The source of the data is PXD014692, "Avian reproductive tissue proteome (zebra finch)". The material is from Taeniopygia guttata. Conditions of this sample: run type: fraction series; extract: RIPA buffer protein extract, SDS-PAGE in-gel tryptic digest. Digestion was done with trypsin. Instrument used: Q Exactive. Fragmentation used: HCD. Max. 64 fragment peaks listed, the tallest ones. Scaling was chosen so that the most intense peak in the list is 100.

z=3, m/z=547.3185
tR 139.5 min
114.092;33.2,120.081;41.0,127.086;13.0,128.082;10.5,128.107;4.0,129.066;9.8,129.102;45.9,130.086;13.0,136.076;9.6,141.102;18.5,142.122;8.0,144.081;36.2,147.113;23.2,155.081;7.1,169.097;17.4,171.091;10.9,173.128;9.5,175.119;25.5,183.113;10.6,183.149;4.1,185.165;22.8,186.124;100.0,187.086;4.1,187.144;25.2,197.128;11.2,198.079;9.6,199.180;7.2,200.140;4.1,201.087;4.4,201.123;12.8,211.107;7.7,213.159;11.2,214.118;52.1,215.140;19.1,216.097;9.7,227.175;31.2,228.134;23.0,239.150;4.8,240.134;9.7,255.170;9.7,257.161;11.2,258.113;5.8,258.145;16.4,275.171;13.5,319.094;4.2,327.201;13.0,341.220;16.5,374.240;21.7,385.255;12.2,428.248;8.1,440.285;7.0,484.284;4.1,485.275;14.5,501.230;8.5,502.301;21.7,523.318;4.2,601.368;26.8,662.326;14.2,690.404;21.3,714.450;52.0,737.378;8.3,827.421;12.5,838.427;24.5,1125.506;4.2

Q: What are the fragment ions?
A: 147.113 y1, 275.171 y2, 374.240 y3, 502.301 y4, 601.368 y5, 714.450 y6, 214.118 b2, 327.201 b3, 428.248 b4, 827.421 b8, 129.102 y1-H2O, 130.086 y1-NH3, 257.161 y2-H2O, 258.145 y2-NH3, 485.275 y4-NH3, 484.284 y9-NH3 2+, 523.318 b5-H2O, 186.124 a2, 341.220 int. LVQ, 440.285 int. VLVQ

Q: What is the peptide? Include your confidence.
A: NVITLDNGVLVQVQK (confidence 0.99)

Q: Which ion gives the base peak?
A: The m/z 186.124 peak is a2, meaning the first 2 residues (NV), charge 1+, minus CO.

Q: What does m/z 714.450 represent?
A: mz=714.450; ion=y6; description=the last 6 residues (LVQVQK), charge 1+

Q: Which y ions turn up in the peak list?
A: y1, y2, y3, y4, y5 and y6.

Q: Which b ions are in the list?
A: b2, b3, b4 and b8.